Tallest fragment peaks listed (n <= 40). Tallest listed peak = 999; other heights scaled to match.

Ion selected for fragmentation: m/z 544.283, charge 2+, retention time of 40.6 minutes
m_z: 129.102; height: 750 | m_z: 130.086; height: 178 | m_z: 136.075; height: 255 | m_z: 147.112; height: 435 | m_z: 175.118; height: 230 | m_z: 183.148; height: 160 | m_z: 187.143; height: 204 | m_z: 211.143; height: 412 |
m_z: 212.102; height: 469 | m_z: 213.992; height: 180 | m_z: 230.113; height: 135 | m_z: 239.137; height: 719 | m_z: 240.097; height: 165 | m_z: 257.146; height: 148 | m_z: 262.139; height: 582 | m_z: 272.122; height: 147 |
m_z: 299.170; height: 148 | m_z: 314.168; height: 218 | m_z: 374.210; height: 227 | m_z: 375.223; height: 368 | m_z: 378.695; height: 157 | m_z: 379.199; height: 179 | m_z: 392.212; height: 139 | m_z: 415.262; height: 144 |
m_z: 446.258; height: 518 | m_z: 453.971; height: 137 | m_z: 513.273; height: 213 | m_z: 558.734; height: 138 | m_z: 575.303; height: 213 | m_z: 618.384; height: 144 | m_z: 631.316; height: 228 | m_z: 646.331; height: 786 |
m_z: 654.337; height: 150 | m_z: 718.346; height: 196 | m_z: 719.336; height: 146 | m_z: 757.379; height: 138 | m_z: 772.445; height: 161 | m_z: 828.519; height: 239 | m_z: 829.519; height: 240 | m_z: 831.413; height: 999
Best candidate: (ac)-TLGQAEALDK (prob. 99%)
Modified residues: acetylation on the N-terminus
Formula: C46H78N12O18
Share of listed intensity explained: 59%
Source protein: Adenylate kinase 4, mitochondrial (AK4, P27144)
Position in protein: 93-102
Species: Homo sapiens
Observed mass: 1086.551 Da
Order taken from the database: T1-L2
Peak identities: 129.102 (y1-H2O), 130.086 (y1-NH3), 147.112 (y1), 239.137 (b2-H2O), 257.146 (b2), 262.139 (y2), 272.122 (AEA internal), 299.170 (LGQ internal), 314.168 (b3), 375.223 (y3), 378.695 (y7-H2O++), 446.258 (y4), 513.273 (b5), 575.303 (y5), 646.331 (y6), 757.379 (y7-NH3), 831.413 (y8)

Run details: The sample comes from Homo sapiens. The proteins were cleaved with trypsin. Tandem mass spectra were obtained by HCD.